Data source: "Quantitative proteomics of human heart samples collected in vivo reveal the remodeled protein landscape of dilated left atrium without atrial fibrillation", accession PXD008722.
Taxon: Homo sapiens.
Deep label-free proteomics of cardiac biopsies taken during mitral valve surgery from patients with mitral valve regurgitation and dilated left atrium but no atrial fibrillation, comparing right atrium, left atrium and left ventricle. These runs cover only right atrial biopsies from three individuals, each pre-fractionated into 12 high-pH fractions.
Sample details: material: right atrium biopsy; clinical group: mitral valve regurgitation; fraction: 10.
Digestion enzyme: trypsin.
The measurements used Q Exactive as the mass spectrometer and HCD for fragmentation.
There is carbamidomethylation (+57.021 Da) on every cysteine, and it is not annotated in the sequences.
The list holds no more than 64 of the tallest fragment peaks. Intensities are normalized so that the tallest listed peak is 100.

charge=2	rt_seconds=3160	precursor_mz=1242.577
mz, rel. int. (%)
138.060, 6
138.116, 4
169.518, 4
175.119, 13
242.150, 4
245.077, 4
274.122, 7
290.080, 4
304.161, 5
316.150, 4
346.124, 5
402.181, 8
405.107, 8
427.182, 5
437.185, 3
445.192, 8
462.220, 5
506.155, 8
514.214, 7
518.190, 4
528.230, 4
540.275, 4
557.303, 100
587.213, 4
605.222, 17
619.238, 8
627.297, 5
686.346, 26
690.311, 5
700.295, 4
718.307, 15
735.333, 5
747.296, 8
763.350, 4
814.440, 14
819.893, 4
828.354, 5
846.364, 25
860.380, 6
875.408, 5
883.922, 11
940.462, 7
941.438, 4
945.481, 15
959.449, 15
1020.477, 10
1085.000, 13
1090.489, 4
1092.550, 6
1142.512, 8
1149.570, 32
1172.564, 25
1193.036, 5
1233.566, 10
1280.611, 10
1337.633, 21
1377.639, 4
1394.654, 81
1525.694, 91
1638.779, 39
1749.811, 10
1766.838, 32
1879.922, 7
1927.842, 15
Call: VTDECIQIMGGMGFMKEPGVER
Probability: 99%
Formula: C104H170N28O34S4
Matched intensity: 89%
From protein: Very long-chain specific acyl-CoA dehydrogenase, mitochondrial (ACADVL, P49748)
Species: Homo sapiens
Stretches of unproven order: P18-V20
Explained peaks:
  175.119 y1
  242.150 internal-IQ
  245.077 internal-DE
  274.122 internal-CI
  290.080 internal-EC
  304.161 y2
  316.150 b3
  346.124 internal-TDE
  402.181 internal-CIQ
  405.107 internal-DEC
  427.182 b4-H2O
  445.192 b4
  506.155 internal-TDEC
  518.190 internal-DECI
  540.275 y5-NH3
  557.303 y5
  587.213 b5-H2O
  605.222 b5
  686.346 y6
  690.311 a6
  700.295 b6-H2O
  718.307 b6
  763.350 y14++
  814.440 y7
  819.893 y15++
  828.354 b7-H2O
  846.364 b7
  875.408 y16-NH3++
  883.922 y16++
  940.462 y17++
  941.438 b8-H2O
  945.481 y8
  959.449 b8
  1020.477 y18++
  1085.000 y19++
  1090.489 b9
  1092.550 y9
  1142.512 y20++
  1149.570 y10
  1193.036 y21++
  1233.566 precursor-H2O++
  1280.611 y11
  1337.633 y12
  1377.639 y13-NH3
  1394.654 y13
  1525.694 y14
  1638.779 y15
  1749.811 y16-NH3
  1766.838 y16
  1879.922 y17
  1927.842 b17